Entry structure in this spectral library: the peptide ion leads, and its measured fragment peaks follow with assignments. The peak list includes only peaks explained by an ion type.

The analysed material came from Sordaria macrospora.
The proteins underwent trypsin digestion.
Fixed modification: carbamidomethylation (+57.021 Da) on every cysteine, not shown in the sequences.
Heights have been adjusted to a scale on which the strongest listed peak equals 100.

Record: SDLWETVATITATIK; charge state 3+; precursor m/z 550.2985
129.102 14 y1-H2O
130.086 9 y1-NH3
145.097 8 int(AT-CO)
147.112 17 y1
155.080 6 int(AT-H2O)
159.091 44 imm. W
173.092 8 int(AT)
175.071 23 a2
187.144 32 int(TI-CO)
203.066 35 b2
215.139 12 int(TI)
260.198 16 y2
272.178 7 int(LW-CO)
300.170 12 int(LW)
316.150 8 b3
361.247 12 y3
399.169 12 int(WET-H2O)
417.178 7 int(WET)
432.282 15 y4
533.329 100 y5
646.411 60 y6
714.306 12 b6-H2O
747.460 81 y7
800.484 15 y8-H2O
813.375 10 b7-H2O
818.497 73 y8
1001.597 19 y10-NH3
Probability correct: 99%